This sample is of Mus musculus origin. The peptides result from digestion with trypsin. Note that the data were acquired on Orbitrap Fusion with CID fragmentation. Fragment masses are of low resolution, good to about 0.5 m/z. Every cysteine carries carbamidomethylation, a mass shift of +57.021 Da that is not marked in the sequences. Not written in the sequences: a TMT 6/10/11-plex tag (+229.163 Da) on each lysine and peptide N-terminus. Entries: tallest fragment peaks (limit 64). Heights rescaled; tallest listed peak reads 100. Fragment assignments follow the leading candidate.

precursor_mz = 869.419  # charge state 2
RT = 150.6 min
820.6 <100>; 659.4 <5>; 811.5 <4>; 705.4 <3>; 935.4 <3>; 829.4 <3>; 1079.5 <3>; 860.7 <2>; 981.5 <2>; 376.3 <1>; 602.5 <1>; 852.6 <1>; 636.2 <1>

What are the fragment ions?
y1 376.3, y4 659.4, y6 935.4, b6 1079.5, b4-98 705.4, b6-98 981.5, p-98^2 820.6, p-18^2 860.7

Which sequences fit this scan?
  MQFS(ph)FEGPEK (prob. 99%)